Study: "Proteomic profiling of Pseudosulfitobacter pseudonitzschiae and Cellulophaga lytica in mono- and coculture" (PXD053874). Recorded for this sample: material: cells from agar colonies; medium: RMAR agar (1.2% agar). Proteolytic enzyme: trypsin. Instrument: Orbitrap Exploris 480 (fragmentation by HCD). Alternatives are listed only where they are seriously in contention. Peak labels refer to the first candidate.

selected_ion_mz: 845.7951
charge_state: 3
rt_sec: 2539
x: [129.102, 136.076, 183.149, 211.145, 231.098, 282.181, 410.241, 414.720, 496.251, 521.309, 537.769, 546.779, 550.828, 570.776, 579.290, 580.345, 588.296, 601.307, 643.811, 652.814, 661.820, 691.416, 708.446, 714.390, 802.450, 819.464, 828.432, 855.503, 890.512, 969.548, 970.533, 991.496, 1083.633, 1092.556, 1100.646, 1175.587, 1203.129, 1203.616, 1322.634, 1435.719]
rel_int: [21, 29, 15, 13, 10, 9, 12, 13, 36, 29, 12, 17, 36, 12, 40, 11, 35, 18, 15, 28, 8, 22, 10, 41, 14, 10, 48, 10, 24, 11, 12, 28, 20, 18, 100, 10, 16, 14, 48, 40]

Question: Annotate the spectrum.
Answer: 1100.65 y10, 1322.63 b11, 828.43 b7, 714.39 b6, 1435.72 b12, 550.83 y10(2+), 496.25 b8(2+), 588.30 b10-18(2+), 136.08 Imm-Y, 521.31 y4, 652.81 b11-18(2+), 991.50 b8, 890.51 y8, 691.42 y6, 601.31 b5, 546.78 b9(2+), 183.15 int. LP-28, 802.45 y7-17, 414.72 b7(2+), 211.15 int. LP, 537.77 b9-18(2+), 410.24 y7(2+), 580.35 int. PLAQGI, 1175.59 b10-18, 231.10 int. TE, 282.18 int. PLA, 661.82 b11(2+)

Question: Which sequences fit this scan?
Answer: RQTNTINYTTELPLAQGIKFNL
Confidence in the match: 99%